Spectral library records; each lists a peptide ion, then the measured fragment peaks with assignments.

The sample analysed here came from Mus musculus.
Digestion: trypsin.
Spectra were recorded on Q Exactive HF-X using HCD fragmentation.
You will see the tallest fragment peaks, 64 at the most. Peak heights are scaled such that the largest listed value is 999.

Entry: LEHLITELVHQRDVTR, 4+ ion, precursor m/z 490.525
[136.08, 576] [143.12, 126]
[147.11, 191] [175.12, 125][y1]
[187.14, 90] [199.18, 106]
[215.14, 102][a2] [217.24, 97]
[223.11, 113] [234.15, 179]
[249.16, 231] [251.10, 66]
[251.15, 107] [272.17, 166]
[275.21, 150] [277.16, 61]
[279.10, 57] [288.63, 72]
[300.16, 83] [304.50, 62][y7(3+)]
[375.23, 70][y3] [380.19, 173][b3]
[387.71, 70][y6(2+)] [429.99, 86][y14(4+)]
[430.25, 87][y14(4+) isotope] [447.73, 72][y7-NH3(2+)]
[454.24, 74] [456.24, 352][y7(2+)]
[469.24, 65] [482.27, 81]
[493.28, 79][b4] [494.29, 145]
[505.78, 286][y8(2+)] [517.29, 69]
[522.30, 155] [526.80, 110]
[550.83, 223] [562.32, 236][y9(2+)]
[572.98, 57][y14(3+)] [577.83, 61]
[586.35, 999] [588.33, 84]
[591.32, 69] [593.29, 62]
[597.33, 392] [599.30, 71]
[618.33, 60][y10-NH3(2+)] [626.33, 54]
[626.84, 172][y10(2+)] [643.34, 101]
[649.28, 70] [655.84, 68]
[671.40, 161] [677.37, 296][y11(2+)]
[678.86, 410] [707.35, 55]
[708.35, 102] [730.40, 89]
[733.90, 121][y12(2+)] [734.41, 82]
[778.32, 80] [790.45, 88][y13(2+)]
[960.52, 136] [961.51, 70]
Probability correct: 99%